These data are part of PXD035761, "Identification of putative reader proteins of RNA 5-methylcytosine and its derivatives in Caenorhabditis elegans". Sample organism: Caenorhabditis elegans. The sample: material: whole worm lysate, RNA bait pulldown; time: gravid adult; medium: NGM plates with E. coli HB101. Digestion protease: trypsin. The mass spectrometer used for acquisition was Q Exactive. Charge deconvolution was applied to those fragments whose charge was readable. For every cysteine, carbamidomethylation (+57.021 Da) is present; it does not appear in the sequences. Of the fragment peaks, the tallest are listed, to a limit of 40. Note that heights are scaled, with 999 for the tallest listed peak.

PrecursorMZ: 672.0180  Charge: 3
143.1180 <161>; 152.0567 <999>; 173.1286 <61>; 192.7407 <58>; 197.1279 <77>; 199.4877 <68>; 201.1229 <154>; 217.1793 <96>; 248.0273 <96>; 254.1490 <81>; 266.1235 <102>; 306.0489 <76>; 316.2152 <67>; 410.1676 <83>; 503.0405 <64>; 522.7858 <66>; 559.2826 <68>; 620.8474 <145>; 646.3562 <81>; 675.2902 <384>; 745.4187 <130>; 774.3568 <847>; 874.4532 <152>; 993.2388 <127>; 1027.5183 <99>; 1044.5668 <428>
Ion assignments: y5 at 646.3562, y6 +V at 745.4187, y7 +E at 874.4532, y9 +GI at 1044.5668, y9^2 at 522.7858, y11^2 +PV at 620.8474, b2 +HQ at 266.1235, b5 +FFD at 675.2902, b6 +V at 774.3568, internal VP at 197.1279, internal PVG at 254.1490, internal FFD at 410.1676
Top hit: HQFFDVPVGIEVVDREK, 99%
Modified residues: none
Error: +0.1 ppm
Source protein: OBG-type G domain-containing protein (C26E6.12, Q95QU5)
Residues: 99-115
Measured neutral mass: 2013.032 Da
Order not shown by the fragments: H1-Q2, F3-D5, P7-V8, G9-I10, V13-K17